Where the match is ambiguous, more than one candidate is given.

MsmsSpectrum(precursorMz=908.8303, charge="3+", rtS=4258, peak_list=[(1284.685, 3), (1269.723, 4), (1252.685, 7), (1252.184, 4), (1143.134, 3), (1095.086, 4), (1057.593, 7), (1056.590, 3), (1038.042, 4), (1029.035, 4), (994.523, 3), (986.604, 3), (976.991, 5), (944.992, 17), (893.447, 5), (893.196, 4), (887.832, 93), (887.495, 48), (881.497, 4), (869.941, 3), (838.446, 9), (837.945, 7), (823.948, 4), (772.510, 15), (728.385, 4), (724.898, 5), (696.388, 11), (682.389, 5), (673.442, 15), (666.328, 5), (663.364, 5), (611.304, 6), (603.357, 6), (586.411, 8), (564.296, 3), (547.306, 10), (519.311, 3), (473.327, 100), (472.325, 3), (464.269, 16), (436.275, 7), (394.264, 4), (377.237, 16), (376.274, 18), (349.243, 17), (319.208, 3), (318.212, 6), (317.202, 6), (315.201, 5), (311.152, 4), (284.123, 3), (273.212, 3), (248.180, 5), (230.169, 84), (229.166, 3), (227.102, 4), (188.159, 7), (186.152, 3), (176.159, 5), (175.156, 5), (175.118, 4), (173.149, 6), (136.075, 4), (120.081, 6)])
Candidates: {"(+229.16)-FSM(+15.99)PGFK(+229.16)GEGPEVDVSLPK(+229.16)": "almost certain"}
Mods: a TMT 6/10/11-plex tag on the N-terminus, oxidation on M3, a TMT 6/10/11-plex tag on K7 and a TMT 6/10/11-plex tag on K19
Chemical formula: C116[13C]12H201N24[15N]3O35S
Calculated monoisotopic mass: 2723.4813 Da
Mass error: -4.5 ppm
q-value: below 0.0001
Organism: Mus musculus
Observed mass: 2723.469 Da
Identified fragments: y(1) at 376.274 | y(2) at 473.327 | y(3) at 586.411 | y(4) at 673.442 | y(5) at 772.510 | y(7) at 986.604 | y(16)^2 at 1057.593 | b(1) at 377.237 | b(2) at 464.269 | b(3) at 611.304 | b(9)^2 at 728.385 | b(12)^2 at 869.941 | b(14)^2 at 976.991 | b(3)-CH4SO at 547.306 | b(7)-NH3 at 1252.685 | a(1) at 349.243 | a(2) at 436.275 | prec-CH4SO^3 at 887.495 | internal EGP at 284.123 | immonium F at 120.081 | intact tag at 230.169 | prec-CH4SO^3 iso1 at 887.832

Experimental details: The material is from Mus musculus. Sample details: material: CD4+ T cell blasts; extract: streptavidin affinity purification; mixed: p110δ-AviTag vs control pull-down, unstimulated vs TCR-stimulated. For digestion, trypsin was used. Precursors were fragmented using HCD; instrument: Q Exactive Plus.